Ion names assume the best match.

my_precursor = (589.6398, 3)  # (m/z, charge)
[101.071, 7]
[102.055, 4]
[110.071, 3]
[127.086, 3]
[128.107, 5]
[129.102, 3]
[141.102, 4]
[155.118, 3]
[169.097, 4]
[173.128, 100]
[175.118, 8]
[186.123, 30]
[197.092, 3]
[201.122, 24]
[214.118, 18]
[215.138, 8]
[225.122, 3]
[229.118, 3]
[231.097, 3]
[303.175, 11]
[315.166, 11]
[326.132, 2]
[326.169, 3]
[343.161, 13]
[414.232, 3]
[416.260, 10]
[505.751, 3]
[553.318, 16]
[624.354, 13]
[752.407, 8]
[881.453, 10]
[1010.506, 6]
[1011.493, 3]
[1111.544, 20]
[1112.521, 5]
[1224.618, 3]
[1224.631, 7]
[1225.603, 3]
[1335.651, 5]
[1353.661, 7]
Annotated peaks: 175.118 y1 +R, 303.175 y2 +Q, 416.260 y3 +I, 553.318 y4 +H, 624.354 y5 +A, 752.407 y6 +Q, 881.453 y7 +E, 1010.506 y8 +E, 505.751 y8++, 1111.544 y9 +T, 1224.631 y10 +L, 1353.661 y11 +E, 201.122 b2 +TV, 315.166 b3 +N, 414.232 b4 +V, 1335.651 y11-H2O, 173.128 a2, 186.123 internal VN-CO, 214.118 internal VN, 215.138 internal LT, 229.118 internal VE, 231.097 internal TE, 343.161 internal NVE, 101.071 imm(Q), 102.055 imm(E), 110.071 imm(H)
Peptide matches:
1. TVNVELTEEQAHIQR, 99%
Elemental formula: C74H123N23O27 | Monoisotopic mass: 1765.8959 Da | Bond coverage: 13 of 14

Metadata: Peptides were generated by digestion with trypsin. Measurements were performed with Q Exactive as the instrument. Charge deconvolution was applied to those fragments whose charge was readable.